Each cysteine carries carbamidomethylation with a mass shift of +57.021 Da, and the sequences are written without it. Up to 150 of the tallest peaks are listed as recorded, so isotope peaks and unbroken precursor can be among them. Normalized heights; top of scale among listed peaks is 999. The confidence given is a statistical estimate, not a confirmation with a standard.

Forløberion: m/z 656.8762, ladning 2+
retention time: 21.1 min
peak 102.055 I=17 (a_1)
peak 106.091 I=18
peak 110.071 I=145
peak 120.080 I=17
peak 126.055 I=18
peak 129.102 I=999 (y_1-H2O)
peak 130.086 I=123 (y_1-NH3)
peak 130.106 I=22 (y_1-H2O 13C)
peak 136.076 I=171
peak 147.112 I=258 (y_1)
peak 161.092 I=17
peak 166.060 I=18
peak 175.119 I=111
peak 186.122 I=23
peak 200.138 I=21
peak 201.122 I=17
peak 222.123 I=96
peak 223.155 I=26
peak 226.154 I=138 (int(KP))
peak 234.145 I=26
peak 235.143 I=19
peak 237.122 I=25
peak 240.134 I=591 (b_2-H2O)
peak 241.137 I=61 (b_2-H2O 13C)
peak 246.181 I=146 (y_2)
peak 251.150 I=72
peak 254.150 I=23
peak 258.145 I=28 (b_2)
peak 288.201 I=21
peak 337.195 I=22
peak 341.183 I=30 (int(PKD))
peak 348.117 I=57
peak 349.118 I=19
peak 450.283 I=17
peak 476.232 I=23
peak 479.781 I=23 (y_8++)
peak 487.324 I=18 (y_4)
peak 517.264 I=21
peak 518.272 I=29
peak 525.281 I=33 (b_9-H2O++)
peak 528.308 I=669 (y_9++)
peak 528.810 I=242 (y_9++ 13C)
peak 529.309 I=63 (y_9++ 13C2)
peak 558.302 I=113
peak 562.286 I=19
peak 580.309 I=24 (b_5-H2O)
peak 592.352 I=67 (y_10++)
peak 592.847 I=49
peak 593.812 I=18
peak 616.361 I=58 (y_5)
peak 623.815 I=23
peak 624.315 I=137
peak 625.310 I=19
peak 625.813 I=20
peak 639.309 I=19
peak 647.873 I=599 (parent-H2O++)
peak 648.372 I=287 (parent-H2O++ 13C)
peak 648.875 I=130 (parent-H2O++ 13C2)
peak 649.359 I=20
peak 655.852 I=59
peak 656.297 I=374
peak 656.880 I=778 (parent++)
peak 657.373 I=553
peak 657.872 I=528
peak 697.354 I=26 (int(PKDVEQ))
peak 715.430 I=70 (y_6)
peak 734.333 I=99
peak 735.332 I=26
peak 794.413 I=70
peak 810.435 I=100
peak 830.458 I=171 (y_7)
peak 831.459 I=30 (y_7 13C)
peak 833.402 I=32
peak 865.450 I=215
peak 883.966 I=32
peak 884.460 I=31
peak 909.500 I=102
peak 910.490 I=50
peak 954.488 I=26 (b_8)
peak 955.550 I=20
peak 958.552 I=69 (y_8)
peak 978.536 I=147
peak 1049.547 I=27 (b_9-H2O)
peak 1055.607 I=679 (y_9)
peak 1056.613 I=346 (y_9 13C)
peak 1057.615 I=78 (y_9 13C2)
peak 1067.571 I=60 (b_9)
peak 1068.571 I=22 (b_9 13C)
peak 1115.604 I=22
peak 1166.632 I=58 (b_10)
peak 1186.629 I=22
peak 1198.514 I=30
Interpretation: EKPKDVEQIVK (prob. 0.99)
Modified residues: none
Elemental formula: C58H101N15O19
Monoisotopic mass: 1311.7398 Da
Share of listed intensity explained: 64%
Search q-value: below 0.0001
Order taken from the database: none
Probable co-eluting peptide: KAHLASQYLQR (2+, m/z 657.87): 175.119 = y_1, 200.138 = b_2, 337.195 = b_3, 450.283 = b_4, 794.413 = y_6, 865.450 = y_7, 978.536 = y_8, 1186.629 = y_10

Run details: Material from Nasonia vitripennis was analysed. Proteomic profiling of heads, legs and testes of Nasonia vitripennis males across four successive pupal stages (white, red-eyed white, bicolor, black nymph), with a focus on testis differentiation. Each tissue and stage was sampled as three independent pools of 64 wasps. Proteins were proteolysed with trypsin. Spectra were acquired on Q Exactive HF.